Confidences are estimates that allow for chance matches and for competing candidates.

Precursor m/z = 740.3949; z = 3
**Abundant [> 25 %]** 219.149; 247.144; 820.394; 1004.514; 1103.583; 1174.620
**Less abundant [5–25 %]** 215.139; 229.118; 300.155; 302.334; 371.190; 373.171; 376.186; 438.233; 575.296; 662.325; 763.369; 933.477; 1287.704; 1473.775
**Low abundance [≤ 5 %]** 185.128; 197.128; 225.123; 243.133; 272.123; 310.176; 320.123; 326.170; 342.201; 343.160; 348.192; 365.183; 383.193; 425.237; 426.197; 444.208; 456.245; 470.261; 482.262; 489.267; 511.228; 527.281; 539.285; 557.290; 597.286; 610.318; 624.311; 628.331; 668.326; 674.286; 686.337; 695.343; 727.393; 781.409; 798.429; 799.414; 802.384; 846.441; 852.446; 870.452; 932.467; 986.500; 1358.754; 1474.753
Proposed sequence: FVELTGVDALAVAIGTSHGAYK, near certain, 99%
Modifications: none
Elemental formula: C101H159N25O31
Error: -0.2 ppm
Backbone bonds with an ion: 15 of 21
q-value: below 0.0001
Neutral mass: 2218.163 Da
Order not fixed by the main ion series: F1-V2, T5-V7, D8-A9, G19-A20, Y21-K22
Peak assignments:
219.15	a2
1004.51	y10
247.14	b2
820.39	y8
1174.62	y12
1103.58	y11
376.19	b3
933.48	y9
1287.70	y13
438.23	y4
215.14	internal-LT
763.37	y7
662.33	y6
575.30	y5
1473.78	y15
229.12	internal-VE
373.17	internal-TGVD
371.19	internal-DALA
300.16	internal-DAL
310.18	y2
243.13	internal-EL
489.27	b4
343.16	internal-GVDA
272.12	internal-GVD
986.50	y10-H2O
348.19	a3
932.47	b9
185.13	internal-AL
197.13	internal-LT-H2O
225.12	internal-EL-H2O
802.38	y8-H2O
342.20	internal-VEL

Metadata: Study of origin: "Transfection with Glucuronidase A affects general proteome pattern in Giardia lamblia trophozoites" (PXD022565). The sample is from Giardia duodenalis assemblage B. Trophozoite pellets lysed in 8 M urea, reduced, alkylated, acetone precipitated, trypsin digested; 500 ng injected in triplicate on EASY-nLC 1000 C18 60 min gradient, Q Exactive HF, top-15 data-dependent acquisition. The sample: strain: WBC6; material: trophozoites; genotype: wild type (untransfected); medium: modified TYI-S-33. Proteolysis: trypsin. The measurements used Q Exactive HF as the mass spectrometer and HCD for fragmentation.